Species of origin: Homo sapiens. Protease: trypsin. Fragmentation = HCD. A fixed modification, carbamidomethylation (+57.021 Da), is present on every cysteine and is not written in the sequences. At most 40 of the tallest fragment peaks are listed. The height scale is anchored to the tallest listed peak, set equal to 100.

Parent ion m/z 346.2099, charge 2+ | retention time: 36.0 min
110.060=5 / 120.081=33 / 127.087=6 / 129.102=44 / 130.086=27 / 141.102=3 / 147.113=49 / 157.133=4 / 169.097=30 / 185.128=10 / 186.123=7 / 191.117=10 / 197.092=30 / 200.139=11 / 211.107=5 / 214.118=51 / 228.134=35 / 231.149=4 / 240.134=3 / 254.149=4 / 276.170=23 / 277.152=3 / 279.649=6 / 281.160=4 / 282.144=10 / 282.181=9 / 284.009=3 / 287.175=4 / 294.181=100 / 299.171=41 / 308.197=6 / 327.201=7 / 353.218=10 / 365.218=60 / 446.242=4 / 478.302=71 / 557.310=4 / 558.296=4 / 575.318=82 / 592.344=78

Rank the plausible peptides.
VNLAFK (99%)

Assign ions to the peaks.
imm F (120.081); y1-H2O (129.102); y1-NH3 (130.086); y1 (147.113); int LA-CO (157.133); int LA (185.128); a2 (186.123); b2-NH3 (197.092); int NL-CO (200.139); b2 (214.118); int NL (228.134); y2-H2O (276.170); y2-NH3 (277.152); y2 (294.181); int NLA (299.171); b3 (327.201); y3 (365.218); int NLAF (446.242); y4 (478.302); y5-NH3 (575.318); y5 (592.344)

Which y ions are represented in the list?
y1, y2, y3, y4 and y5.